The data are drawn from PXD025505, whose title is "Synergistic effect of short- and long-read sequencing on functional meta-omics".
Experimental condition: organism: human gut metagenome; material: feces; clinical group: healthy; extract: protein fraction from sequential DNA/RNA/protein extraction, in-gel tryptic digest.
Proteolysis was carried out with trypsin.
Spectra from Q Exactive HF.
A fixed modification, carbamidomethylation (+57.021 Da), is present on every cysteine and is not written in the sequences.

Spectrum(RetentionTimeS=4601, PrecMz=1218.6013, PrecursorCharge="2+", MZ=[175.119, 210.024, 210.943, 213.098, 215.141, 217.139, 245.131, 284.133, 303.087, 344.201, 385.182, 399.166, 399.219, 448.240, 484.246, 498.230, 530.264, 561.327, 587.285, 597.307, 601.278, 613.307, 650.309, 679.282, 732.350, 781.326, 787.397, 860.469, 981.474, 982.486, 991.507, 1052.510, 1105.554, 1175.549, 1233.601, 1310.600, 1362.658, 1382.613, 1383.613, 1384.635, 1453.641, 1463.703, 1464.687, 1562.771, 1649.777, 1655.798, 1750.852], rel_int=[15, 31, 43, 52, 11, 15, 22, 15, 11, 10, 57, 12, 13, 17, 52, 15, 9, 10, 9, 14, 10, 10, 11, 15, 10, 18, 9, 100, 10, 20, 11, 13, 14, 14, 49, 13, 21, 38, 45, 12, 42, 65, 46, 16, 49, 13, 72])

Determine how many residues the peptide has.
It has 24 residues.

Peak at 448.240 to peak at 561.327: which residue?
Spacing 113.087 -> leucine or isoleucine (L/I), residue mass 113.084.

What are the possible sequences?
MLVAN[Deamidated]GVTSVTEGANMPTTLEATK
Certainty: 0.98
Alternatives: none in contention

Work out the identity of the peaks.
448.240 → y4
561.327 → y5 +L
860.469 → y8 +PTT
991.507 → y9 +M
1105.554 → y10 +N
1233.601 → y12 +GA
1362.658 → y13 +E
1463.703 → y14 +T
732.350 → y14++
1562.771 → y15 +V
1750.852 → y17 +TS
245.131 → b2 +ML
344.201 → b3 +V
530.264 → b5 +AN[Deamidated]
587.285 → b6 +G
787.397 → b8 +VT
1655.798 → b17-H2O
217.139 → a2
215.141 → TL internal

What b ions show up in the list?
b2, b3, b5, b6 and b8.

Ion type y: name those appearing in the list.
y4, y5, y8, y9, y10, y12, y13, y14, y15 and y17.

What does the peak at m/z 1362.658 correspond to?
m/z 1362.658 corresponds to y13, i.e. the last 13 residues (EGANMPTTLEATK), charge 1+.